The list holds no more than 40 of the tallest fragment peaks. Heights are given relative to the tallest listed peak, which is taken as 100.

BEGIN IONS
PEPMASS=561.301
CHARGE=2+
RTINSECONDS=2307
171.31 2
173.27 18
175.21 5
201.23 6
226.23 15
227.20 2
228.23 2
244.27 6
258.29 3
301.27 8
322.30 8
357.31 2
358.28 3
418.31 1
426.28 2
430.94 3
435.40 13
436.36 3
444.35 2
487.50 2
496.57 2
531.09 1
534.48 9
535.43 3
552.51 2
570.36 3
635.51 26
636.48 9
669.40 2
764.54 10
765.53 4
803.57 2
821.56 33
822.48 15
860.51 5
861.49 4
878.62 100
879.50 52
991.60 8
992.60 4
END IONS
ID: [Carbamyl]-SLGGETVLFR
Certainty: 0.80
Measured neutral mass: 1120.587 Da
Peak annotations: 175.21 [y1], 226.23 [b2-18], 244.27 [b2], 301.27 [b3], 322.30 [y2], 358.28 [b4], 418.31 [y3-17], 430.94 [y8-18^2+], 435.40 [y3], 436.36 [y3 iso1], 496.57 [y9^2+], 534.48 [y4], 535.43 [y4 iso1], 570.36 [b6-18], 635.51 [y5], 636.48 [y5 iso1], 669.40 [b7-18], 764.54 [y6], 765.53 [y6 iso1], 803.57 [y7-18], 821.56 [y7], 822.48 [y7 iso1], 860.51 [y8-18], 878.62 [y8], 879.50 [y8 iso1], 991.60 [y9], 992.60 [y9 iso1]

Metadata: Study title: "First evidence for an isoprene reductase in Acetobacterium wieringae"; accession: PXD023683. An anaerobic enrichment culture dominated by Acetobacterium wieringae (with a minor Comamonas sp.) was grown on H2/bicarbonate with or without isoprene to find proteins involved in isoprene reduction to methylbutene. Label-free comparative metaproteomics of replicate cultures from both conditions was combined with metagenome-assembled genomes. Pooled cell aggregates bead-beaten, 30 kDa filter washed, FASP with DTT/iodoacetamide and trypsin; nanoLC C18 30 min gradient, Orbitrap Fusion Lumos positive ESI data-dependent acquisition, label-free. Experimental condition: organism: enrichment culture (Acetobacterium wieringae and Comamonas sp.); material: cells; medium: H2/bicarbonate minimal medium; treatment: isoprene; time: 10 days. Protease for the digest: trypsin. Setup: Orbitrap Fusion Lumos, HCD. Low-resolution MS/MS; allow 0.5 m/z on fragment masses.